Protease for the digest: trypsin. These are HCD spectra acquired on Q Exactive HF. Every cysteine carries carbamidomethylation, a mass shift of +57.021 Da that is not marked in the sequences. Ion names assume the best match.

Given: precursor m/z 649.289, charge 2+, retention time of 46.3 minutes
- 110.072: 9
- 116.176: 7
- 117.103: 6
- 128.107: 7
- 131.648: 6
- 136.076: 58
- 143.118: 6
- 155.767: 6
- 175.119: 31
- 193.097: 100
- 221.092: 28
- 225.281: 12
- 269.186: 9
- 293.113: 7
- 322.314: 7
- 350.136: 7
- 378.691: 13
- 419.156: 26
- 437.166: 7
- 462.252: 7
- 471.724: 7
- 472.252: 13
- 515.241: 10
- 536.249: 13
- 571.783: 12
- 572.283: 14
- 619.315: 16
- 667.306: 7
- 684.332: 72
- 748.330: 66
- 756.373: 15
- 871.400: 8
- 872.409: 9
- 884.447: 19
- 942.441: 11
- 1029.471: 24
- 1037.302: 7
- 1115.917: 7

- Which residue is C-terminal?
  Residue: arginine (R).

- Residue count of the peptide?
  Residue count: 11.

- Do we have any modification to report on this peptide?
  Yes, namely oxidation on M8.

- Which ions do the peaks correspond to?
  y1 +R: 175.119
y4 +M(+15.99)VD: 536.249
y6 +PD: 748.330
b2 +GY: 221.092
b3 +E: 350.136
b4 +S: 437.166
y4-CH4SO: 472.252
y6-CH4SO: 684.332
y8-CH4SO: 884.447
b4-H2O: 419.156
a2: 193.097
int. YE: 293.113
immonium Y: 136.076

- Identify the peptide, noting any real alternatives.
  GYESIPDM(+15.99)VDR
Probability correct: 99%

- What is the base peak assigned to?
  What appears at m/z 193.097 is a2, namely the first 2 residues (GY), charge 1+, minus CO.

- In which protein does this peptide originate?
  NAD(P)H-quinone oxidoreductase subunit T, chloroplastic (ndhT, Q9SMS0, Arabidopsis thaliana), residues 198 to 208; number of other genes with the same peptide: 4.